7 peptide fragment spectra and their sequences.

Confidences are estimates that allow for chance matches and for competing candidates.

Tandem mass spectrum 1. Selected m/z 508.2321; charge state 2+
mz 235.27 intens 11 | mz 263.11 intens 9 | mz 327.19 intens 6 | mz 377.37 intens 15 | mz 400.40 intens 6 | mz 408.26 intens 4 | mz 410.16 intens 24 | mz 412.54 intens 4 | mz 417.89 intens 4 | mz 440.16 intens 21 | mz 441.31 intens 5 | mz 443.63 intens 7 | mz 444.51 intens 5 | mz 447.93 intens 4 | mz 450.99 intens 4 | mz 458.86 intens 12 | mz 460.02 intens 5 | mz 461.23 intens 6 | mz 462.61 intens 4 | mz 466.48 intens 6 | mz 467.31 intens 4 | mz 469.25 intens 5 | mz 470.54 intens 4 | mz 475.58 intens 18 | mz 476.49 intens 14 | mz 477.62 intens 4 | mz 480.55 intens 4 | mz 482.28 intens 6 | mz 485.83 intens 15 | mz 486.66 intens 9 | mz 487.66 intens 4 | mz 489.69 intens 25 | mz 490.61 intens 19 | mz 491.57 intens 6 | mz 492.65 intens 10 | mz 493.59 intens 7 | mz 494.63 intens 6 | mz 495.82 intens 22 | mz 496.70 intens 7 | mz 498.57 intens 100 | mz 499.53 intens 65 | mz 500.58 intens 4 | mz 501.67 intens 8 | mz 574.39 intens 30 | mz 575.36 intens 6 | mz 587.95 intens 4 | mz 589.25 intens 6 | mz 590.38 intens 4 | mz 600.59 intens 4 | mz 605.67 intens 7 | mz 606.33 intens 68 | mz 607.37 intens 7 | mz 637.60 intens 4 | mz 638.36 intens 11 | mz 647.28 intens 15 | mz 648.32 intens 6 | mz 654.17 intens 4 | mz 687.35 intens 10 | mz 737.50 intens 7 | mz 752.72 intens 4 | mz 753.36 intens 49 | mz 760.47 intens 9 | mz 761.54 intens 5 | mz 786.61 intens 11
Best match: VYM(+15.99)PM(+15.99)TNK
Estimated confidence: 0.90
Formula: C43H70N10O14S2
Monoisotopic mass: 1014.4514 Da
Backbone bonds with an ion: 4 of 7
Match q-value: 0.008
Labelled peaks:
| m/z | ion |
|---|---|
| 606.33 | y5 |
| 753.36 | y6 |
| 410.16 | b3 |
| 377.37 | y6++ |
| 458.86 | y7++ |
| 235.27 | a2 |
| 263.11 | b2 |
| 607.37 | y5 iso1 |
| 589.25 | y5-NH3 |
| 654.17 | b5 |

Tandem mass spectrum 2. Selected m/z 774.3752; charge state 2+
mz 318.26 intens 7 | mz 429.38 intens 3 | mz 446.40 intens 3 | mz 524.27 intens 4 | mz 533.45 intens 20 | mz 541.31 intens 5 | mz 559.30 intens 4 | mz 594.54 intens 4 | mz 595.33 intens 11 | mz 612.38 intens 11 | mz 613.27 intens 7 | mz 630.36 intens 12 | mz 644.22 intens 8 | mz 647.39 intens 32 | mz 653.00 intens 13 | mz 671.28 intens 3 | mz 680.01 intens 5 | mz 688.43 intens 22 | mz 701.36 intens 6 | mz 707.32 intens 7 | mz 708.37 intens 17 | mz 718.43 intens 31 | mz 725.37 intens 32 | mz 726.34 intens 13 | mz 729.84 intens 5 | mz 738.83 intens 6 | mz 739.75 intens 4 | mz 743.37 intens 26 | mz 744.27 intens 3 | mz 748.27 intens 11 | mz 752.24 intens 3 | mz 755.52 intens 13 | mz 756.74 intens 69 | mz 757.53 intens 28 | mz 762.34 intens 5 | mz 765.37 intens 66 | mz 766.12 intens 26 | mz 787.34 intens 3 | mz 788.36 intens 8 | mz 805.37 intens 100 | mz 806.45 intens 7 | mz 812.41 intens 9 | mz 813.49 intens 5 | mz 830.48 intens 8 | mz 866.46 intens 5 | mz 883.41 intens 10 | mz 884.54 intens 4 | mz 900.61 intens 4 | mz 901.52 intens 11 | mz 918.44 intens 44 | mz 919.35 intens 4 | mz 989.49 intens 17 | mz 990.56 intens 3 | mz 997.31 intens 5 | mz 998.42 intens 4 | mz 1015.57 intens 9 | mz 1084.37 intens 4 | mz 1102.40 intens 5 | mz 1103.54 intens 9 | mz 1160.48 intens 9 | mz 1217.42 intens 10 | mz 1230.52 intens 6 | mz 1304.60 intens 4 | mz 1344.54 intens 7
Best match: ATASGGNALSANSQNGK
Estimated confidence: 0.99
Formula: C60H102N22O26
Monoisotopic mass: 1546.7336 Da
Backbone bonds with an ion: 14 of 16
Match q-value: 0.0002
Labelled peaks:
| m/z | ion |
|---|---|
| 805.37 | y8 |
| 765.37 | p-H2O++ |
| 918.44 | y9 |
| 725.37 | b9-H2O |
| 647.39 | y6 |
| 718.43 | y7 |
| 743.37 | b9 |
| 688.43 | y15++ |
| 533.45 | y5 |
| 989.49 | y10 |
| 653.00 | y14++ |
| 630.36 | b8 |
| 901.52 | b11 |
| 612.38 | b8-H2O |
| 883.41 | b11-H2O |
| 812.41 | b10-H2O |
| 1160.48 | y12 |
| 1015.57 | b12 |
| 1103.54 | y11 |
| 788.36 | y8-NH3 |
| 830.48 | b10 |
| 806.45 | y8 iso1 |
| 1344.54 | b15 |
| 318.26 | y3 |
| 701.36 | y7-NH3 |
| 738.83 | y16++ |
| 1230.52 | b14 |
| 541.31 | b7-H2O |
| 1102.40 | b13 |
| 919.35 | y9 iso1 |
| 559.30 | b7 |
| 900.61 | y9-H2O |
| 1304.60 | y14 |
| 990.56 | y10 iso1 |
| 446.40 | y4 |
| 787.34 | y8-H2O |
| 744.27 | b9 iso1 |

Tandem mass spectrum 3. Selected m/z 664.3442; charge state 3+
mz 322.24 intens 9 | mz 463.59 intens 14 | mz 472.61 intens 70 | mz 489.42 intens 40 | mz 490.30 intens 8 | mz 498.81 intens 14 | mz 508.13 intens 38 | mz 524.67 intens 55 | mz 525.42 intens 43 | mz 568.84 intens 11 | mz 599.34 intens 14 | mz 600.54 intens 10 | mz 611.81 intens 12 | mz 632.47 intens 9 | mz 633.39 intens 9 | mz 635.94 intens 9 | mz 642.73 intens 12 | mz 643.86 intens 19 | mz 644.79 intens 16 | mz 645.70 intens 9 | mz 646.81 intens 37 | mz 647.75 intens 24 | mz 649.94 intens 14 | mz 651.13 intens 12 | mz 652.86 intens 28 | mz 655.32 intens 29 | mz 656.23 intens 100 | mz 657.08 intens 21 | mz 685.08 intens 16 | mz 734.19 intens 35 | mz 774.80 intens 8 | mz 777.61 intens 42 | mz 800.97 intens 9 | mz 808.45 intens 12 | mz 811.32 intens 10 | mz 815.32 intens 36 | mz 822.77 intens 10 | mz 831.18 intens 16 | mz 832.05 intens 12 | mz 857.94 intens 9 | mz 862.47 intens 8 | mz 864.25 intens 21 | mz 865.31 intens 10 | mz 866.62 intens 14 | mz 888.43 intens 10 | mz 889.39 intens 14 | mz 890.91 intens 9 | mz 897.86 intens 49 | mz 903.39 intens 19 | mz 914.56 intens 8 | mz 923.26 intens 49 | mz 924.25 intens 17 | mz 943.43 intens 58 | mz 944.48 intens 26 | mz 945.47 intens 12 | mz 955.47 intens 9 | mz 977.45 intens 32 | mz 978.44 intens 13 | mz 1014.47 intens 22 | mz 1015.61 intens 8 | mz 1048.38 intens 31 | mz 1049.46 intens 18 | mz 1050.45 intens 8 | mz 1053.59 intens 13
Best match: HDYIYDGIAPTEATIAIK
Estimated confidence: 0.90
Formula: C91H139N21O29
Monoisotopic mass: 1990.0048 Da
Backbone bonds with an ion: 6 of 17
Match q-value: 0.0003
Labelled peaks:
| m/z | ion |
|---|---|
| 472.61 | y9++ |
| 943.43 | y9 |
| 524.67 | b9++ |
| 923.26 | b17++ |
| 489.42 | b8++ |
| 508.13 | y10++ |
| 977.45 | b8 |
| 1048.38 | b9 |
| 944.48 | y9 iso1 |
| 1014.47 | y10 |
| 864.25 | b7 |
| 1049.46 | b9 iso1 |
| 599.34 | y6-NH3 |
| 866.62 | b16++ |
| 978.44 | b8 iso1 |
| 865.31 | b7 iso1 |
| 774.80 | b14++ |
| 1015.61 | y10 iso1 |

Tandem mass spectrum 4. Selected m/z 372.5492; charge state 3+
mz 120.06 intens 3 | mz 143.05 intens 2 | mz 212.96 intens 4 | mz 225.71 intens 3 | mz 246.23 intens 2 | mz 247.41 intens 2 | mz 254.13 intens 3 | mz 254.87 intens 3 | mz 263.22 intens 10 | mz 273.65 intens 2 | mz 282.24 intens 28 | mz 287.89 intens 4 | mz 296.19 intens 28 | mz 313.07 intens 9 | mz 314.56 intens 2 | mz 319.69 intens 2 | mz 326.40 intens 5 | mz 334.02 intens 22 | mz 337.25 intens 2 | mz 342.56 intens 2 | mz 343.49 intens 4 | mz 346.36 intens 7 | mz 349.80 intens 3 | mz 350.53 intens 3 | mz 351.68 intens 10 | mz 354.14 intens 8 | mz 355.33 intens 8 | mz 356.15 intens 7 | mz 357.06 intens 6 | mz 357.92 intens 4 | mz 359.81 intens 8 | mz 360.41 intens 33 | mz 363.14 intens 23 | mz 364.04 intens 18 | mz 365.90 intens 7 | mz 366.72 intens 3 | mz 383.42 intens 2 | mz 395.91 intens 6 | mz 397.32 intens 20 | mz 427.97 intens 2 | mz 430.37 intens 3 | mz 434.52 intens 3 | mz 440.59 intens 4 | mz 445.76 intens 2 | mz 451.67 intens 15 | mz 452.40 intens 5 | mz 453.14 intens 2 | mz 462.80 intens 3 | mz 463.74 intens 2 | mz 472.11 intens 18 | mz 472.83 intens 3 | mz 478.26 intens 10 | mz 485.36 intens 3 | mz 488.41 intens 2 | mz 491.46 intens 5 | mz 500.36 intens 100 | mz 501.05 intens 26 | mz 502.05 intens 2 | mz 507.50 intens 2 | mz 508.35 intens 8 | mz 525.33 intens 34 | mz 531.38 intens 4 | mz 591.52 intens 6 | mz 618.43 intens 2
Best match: VHQLLQALHG
Estimated confidence: 0.99
Formula: C50H82N16O13
Monoisotopic mass: 1114.6247 Da
Backbone bonds with an ion: 3 of 9
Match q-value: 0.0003
Labelled peaks:
| m/z | ion |
|---|---|
| 525.33 | y5 |
| 360.41 | b6++ |
| 296.19 | b5++ |
| 397.32 | y4 |
| 478.26 | b4 |
| 263.22 | y5++ |
| 591.52 | b5 |

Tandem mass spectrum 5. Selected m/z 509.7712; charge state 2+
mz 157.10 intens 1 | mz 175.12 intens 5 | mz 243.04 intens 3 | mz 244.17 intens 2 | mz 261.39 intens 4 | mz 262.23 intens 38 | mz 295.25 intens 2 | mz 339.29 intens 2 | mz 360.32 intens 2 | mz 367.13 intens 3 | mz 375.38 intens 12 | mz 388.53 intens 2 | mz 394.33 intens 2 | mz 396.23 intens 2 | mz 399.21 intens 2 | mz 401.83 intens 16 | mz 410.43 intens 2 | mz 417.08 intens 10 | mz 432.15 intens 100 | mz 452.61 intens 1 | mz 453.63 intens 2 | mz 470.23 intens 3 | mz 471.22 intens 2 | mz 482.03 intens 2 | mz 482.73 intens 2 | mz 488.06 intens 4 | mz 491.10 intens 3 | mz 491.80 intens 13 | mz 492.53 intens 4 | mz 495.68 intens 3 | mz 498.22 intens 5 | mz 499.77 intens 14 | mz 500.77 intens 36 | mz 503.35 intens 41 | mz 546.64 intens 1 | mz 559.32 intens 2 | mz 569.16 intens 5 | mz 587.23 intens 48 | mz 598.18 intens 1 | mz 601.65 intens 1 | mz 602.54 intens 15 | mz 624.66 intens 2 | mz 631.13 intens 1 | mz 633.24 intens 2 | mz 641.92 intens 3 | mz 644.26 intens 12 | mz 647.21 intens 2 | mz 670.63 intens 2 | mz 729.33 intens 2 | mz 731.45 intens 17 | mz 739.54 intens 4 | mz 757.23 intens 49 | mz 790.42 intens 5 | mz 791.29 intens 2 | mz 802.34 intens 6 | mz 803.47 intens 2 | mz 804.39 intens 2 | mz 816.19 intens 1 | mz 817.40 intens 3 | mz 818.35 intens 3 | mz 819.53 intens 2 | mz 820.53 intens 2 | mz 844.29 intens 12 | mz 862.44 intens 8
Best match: GVMEVAGISR
Estimated confidence: 0.99
Formula: C42H75N13O14S
Monoisotopic mass: 1017.5277 Da
Backbone bonds with an ion: 8 of 9
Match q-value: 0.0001
Labelled peaks:
| m/z | ion |
|---|---|
| 432.15 | y4 |
| 757.23 | b8 |
| 587.23 | b6 |
| 503.35 | y5 |
| 262.23 | y2 |
| 500.77 | p-H2O++ |
| 731.45 | y7 |
| 602.54 | y6 |
| 375.38 | y3 |
| 844.29 | b9 |
| 644.26 | b7 |
| 417.08 | b4 |
| 862.44 | y8 |
| 175.12 | y1 |
| 569.16 | b6-H2O |
| 498.22 | b5-H2O |
| 739.54 | b8-H2O |
| 559.32 | a6 |
| 399.21 | b4-H2O |

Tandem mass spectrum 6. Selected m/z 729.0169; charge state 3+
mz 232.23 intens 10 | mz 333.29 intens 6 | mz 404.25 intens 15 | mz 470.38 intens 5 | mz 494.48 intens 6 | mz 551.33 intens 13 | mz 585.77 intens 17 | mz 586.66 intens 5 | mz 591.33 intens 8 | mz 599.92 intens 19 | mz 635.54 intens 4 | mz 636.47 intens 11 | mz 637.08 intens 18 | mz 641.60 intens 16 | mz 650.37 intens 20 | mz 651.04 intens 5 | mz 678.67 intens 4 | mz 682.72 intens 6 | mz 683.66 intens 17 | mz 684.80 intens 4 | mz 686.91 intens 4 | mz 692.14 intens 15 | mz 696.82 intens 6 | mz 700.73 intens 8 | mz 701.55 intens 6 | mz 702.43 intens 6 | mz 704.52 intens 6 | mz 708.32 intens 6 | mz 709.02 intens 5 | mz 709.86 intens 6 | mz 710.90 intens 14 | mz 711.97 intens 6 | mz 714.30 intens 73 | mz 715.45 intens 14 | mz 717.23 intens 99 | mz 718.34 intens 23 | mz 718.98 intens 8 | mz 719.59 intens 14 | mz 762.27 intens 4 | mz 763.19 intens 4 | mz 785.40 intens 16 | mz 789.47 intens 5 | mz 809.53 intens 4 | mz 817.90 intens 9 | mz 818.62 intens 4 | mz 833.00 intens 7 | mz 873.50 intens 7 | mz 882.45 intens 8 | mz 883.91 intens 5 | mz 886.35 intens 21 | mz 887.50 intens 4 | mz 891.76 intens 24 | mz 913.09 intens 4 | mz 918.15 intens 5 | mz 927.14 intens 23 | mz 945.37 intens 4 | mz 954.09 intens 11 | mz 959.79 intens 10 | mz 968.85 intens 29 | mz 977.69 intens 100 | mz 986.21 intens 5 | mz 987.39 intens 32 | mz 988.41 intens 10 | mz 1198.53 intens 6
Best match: DYNQSLVHQITTAYM(+15.99)ATGR
Estimated confidence: 0.99
Formula: C93H145N27O32S
Monoisotopic mass: 2184.0270 Da
Backbone bonds with an ion: 12 of 18
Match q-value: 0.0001
Labelled peaks:
| m/z | ion |
|---|---|
| 977.69 | b17++ |
| 714.30 | y6 |
| 987.39 | y9 |
| 891.76 | b15++ |
| 927.14 | b16++ |
| 886.35 | y8 |
| 650.37 | b11++ |
| 599.92 | b10++ |
| 683.66 | y12++ |
| 785.40 | y7 |
| 404.25 | y4 |
| 715.45 | y6 iso1 |
| 551.33 | y5 |
| 954.09 | y17++ |
| 636.47 | y17+++ |
| 988.41 | y9 iso1 |
| 232.23 | y2 |
| 817.90 | b14++ |
| 882.45 | b15-H2O++ |
| 833.00 | y15++ |
| 333.29 | y3 |
| 494.48 | y9++ |
| 1198.53 | b10 |
| 789.47 | y14++ |
| 887.50 | y8 iso1 |

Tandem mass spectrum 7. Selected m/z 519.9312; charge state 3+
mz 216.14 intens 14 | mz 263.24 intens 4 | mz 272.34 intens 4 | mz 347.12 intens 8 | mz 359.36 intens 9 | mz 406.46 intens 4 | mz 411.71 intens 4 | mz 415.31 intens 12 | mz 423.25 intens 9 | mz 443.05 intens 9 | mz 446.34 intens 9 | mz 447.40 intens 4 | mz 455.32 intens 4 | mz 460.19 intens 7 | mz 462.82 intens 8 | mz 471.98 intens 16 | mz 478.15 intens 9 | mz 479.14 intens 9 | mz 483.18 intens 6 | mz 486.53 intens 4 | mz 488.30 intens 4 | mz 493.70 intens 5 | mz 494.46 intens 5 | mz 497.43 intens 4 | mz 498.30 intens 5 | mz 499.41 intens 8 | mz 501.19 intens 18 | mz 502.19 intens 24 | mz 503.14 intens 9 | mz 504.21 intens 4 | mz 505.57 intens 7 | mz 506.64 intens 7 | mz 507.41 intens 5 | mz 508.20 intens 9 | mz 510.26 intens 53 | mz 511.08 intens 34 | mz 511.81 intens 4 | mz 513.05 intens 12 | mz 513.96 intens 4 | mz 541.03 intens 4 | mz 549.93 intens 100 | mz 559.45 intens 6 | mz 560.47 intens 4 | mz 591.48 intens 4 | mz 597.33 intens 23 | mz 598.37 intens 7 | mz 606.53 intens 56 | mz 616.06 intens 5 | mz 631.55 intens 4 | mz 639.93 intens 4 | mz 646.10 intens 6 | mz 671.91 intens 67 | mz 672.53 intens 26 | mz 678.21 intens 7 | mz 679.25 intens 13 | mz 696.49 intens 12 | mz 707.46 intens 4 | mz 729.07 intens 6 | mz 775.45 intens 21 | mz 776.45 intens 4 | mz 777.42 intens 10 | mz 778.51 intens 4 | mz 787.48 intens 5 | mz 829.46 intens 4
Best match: TNMIGVISGSQSHAR
Estimated confidence: 0.90
Formula: C63H108N22O22S
Monoisotopic mass: 1556.7729 Da
Backbone bonds with an ion: 4 of 14
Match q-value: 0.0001
Labelled peaks:
| m/z | ion |
|---|---|
| 549.93 | y11++ |
| 671.91 | y13++ |
| 606.53 | y12++ |
| 597.33 | y12-H2O++ |
| 471.98 | y9++ or b10-H2O++ |
| 216.14 | b2 |
| 415.31 | y8++ |
| 462.82 | y9-H2O++ |
| 347.12 | b3 |
| 460.19 | b4 |
| 829.46 | y8 |

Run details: Organisms in this study: Bathymodiolus thermophilus and Bathymodiolus azoricus. The digest was prepared with trypsin. Fragment m/z values are accurate only to about 0.5.